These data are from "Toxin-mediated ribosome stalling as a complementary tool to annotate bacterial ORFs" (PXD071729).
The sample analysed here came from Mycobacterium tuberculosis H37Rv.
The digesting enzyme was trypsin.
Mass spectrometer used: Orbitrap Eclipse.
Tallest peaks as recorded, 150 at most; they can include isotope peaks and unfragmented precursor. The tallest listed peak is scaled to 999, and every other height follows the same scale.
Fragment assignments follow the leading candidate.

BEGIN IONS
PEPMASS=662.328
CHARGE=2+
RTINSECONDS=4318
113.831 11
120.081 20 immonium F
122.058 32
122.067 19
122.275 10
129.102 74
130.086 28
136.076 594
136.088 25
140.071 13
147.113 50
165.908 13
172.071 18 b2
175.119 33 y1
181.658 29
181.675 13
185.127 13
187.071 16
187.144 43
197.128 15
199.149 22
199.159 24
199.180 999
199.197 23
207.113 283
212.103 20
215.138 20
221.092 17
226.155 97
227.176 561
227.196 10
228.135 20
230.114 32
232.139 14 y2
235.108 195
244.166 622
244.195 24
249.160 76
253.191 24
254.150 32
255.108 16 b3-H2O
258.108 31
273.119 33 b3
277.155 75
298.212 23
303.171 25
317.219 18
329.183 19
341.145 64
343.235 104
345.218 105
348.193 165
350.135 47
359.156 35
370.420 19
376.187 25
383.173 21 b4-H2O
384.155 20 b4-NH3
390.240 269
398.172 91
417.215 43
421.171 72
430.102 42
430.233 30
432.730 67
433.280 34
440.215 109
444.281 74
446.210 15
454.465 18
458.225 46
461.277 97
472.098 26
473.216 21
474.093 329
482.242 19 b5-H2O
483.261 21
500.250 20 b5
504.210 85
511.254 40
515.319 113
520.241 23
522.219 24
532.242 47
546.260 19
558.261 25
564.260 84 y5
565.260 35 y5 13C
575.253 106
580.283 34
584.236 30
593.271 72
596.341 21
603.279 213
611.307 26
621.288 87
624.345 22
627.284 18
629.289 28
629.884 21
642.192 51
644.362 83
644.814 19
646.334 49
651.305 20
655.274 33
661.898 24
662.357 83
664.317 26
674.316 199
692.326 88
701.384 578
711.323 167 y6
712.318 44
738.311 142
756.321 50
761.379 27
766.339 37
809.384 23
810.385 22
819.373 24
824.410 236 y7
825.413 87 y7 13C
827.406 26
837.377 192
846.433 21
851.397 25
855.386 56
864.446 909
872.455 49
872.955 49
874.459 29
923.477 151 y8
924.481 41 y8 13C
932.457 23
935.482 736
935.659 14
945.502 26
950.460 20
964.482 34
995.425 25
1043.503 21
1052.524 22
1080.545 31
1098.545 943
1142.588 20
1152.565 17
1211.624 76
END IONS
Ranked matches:
- GNTQVLFSNMGR (confidence 0.90)
Elemental formula: C55H90N18O18S
Share of listed intensity explained: 8%
Backbone bonds with an ion: 8 of 11
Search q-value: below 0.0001
Protein match: Possible arylsulfatase AtsD (Aryl-sulfate sulphohydrolase) (Arylsulphatase) (atsD, I6XVW9)
Precursor neutral mass: 1322.641 Da
Stretches of unproven order: G1-N2, S8-M10
Apparently also in the isolation window: LLYAYGEATVPK, charge 2, m/z 662.86; its peaks: y1 147.113, b2 227.176, y2 244.166, y3 343.235, b3 390.240, y4 444.281, b4 461.277, y5 515.319, y6 644.362, y7 701.384, y8 864.446, y9 935.482, y10 1098.545, y11 1211.624